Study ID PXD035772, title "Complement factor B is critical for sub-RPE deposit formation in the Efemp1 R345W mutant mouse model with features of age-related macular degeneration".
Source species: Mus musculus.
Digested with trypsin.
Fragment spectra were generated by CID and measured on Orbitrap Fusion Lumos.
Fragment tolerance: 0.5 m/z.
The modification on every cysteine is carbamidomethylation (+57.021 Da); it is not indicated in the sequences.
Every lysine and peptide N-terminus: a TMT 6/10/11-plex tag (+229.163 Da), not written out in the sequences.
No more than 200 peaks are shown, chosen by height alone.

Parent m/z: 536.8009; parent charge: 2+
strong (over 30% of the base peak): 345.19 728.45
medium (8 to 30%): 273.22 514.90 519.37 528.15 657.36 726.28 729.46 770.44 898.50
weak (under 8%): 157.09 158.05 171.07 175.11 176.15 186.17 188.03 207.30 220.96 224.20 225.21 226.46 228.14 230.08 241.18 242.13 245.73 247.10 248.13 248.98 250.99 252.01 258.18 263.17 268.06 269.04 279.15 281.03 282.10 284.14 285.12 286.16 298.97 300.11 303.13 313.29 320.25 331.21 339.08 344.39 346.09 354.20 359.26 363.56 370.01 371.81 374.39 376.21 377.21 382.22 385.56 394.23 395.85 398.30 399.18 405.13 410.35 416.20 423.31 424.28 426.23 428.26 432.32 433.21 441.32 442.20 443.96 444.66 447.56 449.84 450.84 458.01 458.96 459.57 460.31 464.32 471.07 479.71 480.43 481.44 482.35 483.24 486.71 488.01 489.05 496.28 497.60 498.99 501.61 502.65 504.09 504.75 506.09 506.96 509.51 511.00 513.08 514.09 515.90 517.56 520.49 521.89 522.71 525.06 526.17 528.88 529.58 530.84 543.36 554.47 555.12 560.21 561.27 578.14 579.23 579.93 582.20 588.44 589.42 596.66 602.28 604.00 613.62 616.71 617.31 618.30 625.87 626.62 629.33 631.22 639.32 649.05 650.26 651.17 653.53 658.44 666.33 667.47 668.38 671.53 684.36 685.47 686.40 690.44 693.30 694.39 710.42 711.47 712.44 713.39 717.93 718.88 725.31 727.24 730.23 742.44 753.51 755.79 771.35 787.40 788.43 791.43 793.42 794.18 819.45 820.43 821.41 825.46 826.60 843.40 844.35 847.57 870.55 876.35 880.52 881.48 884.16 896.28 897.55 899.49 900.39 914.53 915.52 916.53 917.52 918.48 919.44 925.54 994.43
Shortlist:
1. DPTNIQR (near certain)
Mods: only the fixed ones; Elemental formula: C42[13C]4H78N13[15N]O15; Calculated mass: 1071.5876 Da; Precursor error: -0.3 ppm; Cleavages seen: 4 of 6; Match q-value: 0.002; Source protein: Spectrin alpha chain, erythrocytic 1 (Spta1, P08032); Position in protein: 1528-1534; Precursor neutral mass: 1071.587 Da
Marked peaks: y_1 at 175.11; y_2-17 at 286.16; b_1 at 345.19; y_3 at 416.20; prec-18(2+) at 528.15; b_4 at 657.36; b_4 13C at 658.44; y_6-17 at 711.47; y_6-17 13C at 712.44; y_6 at 728.45; y_6 13C at 729.46; a_5 at 742.44; b_5 at 770.44; b_5 13C at 771.35; a_6 at 870.55; b_6 at 898.50; b_6 13C at 899.49